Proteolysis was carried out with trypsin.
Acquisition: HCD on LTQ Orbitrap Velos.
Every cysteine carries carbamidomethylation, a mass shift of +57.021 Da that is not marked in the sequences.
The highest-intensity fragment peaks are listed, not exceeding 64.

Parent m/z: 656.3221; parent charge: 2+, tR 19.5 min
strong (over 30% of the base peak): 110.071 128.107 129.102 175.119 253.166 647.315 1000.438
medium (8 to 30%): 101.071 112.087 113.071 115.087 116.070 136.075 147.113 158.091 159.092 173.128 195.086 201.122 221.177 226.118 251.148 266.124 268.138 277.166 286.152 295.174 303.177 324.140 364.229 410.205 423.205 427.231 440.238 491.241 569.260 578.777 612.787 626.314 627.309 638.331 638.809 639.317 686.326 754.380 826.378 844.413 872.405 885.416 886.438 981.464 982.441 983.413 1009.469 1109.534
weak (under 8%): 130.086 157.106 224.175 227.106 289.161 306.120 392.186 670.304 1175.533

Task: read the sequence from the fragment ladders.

The neutral mass calculated from the precursor m/z 656.3221 and charge 2+ is 1310.630 Da.

The y ions, taken from the C-terminus, build up from water plus a proton (19.018):
y1 175.119: +156.101 = R
y2 303.177: +128.058 = Q
y3 440.238: +137.061 = H
y4 626.314: +186.076 = W
y5 754.380: +128.066 = Q
y6 885.416: +131.036 = M
y7 1000.438: +115.022 = D
Subtracting the last y ion from MH+: 311.20 = an unassigned stretch

From the N-terminus, the b series, with one proton (1.007) as its origin:
b(n) 427.231: +426.224 = an unassigned stretch
b(n) 686.326: +259.095 = possibly C(+57.02) + V, or M + Q (order not shown)
b(n) 872.405: +186.079 = W
b(n) 1009.469: +137.064 = H
Subtracting water and the last b ion from MH+: 284.16 = possibly Q + R (order not shown)

Reading, N- to C-terminus: [gap 311.20]DMQWHQR (unresolved stretches are given as masses).

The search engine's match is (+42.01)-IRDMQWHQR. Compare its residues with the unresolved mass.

- (+42.01)-IR: calculated 311.196, observed 311.20
The whole peptide comes to 1310.630 Da, against 1310.630 measured.

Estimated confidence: 0.85
Peak labels:
175.119	y1
110.071	H immonium
128.107	a1
647.315	precursor-H2O^2+
1000.438	y7
626.314	y4
885.416	y6
410.205	b3-NH3
440.238	y3
303.177	y2
844.413	a6
427.231	b3
158.091	y1-NH3
686.326	b5
872.405	b6
286.152	y2-NH3
159.092	W immonium
112.087	R-NH3 immonium
754.380	y5
578.777	y8^2+
101.071	Q immonium
1009.469	b7
423.205	y3-NH3
266.124	int(HQ)
983.413	y7-NH3
982.441	y7-H2O
981.464	a7
295.174	b2-NH3
569.260	b8^2+